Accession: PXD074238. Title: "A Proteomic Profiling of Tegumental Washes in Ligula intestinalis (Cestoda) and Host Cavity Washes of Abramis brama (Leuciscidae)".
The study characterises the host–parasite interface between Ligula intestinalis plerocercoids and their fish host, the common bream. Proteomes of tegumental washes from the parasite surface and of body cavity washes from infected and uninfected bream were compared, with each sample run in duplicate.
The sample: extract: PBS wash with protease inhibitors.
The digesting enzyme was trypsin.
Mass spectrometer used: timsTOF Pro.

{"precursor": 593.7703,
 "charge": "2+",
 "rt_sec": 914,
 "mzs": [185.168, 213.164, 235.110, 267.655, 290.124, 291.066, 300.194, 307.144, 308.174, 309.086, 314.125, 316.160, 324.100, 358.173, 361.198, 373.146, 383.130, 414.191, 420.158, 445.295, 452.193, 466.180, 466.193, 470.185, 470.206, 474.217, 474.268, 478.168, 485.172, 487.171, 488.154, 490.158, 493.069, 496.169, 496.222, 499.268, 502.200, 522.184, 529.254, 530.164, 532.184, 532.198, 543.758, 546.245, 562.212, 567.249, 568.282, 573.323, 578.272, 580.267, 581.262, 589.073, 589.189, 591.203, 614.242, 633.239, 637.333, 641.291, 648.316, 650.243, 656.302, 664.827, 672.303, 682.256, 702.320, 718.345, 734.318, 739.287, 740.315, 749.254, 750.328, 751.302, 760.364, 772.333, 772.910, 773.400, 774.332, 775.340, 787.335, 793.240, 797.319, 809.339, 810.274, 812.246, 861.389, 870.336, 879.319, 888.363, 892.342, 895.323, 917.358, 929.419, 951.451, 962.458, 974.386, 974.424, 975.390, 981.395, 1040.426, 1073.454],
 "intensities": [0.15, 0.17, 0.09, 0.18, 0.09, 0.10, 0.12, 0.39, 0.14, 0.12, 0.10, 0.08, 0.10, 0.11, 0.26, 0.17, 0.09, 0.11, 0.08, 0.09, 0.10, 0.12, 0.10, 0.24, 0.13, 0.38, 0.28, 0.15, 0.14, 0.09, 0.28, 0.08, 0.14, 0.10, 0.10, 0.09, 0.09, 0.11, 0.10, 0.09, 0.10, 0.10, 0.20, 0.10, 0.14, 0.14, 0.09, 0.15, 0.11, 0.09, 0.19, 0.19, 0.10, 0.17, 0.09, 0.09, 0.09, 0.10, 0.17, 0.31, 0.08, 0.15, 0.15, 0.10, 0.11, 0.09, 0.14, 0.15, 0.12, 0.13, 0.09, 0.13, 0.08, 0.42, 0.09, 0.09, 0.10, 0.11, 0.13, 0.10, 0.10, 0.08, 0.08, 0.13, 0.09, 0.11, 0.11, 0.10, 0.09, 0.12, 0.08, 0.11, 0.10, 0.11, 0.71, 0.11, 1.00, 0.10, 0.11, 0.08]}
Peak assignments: 185.168 [a2], 213.164 [b2], 300.194 [b3], 307.144 [y2], 452.193 [y3-H2O], 470.206 [y3], 529.254 [b5], 772.333 [y6], 870.336 [y7-NH3], 974.386 [y8], 1040.426 [b9], 1073.454 [y9]
Proposed peptide: IVSDNSTYC(+57.02)K (prob. 0.99)
Calculated monoisotopic mass: 1185.5336 Da
Matched intensity: 18%
Cleavages seen: 8 of 9
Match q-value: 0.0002
Neutral mass: 1185.526 Da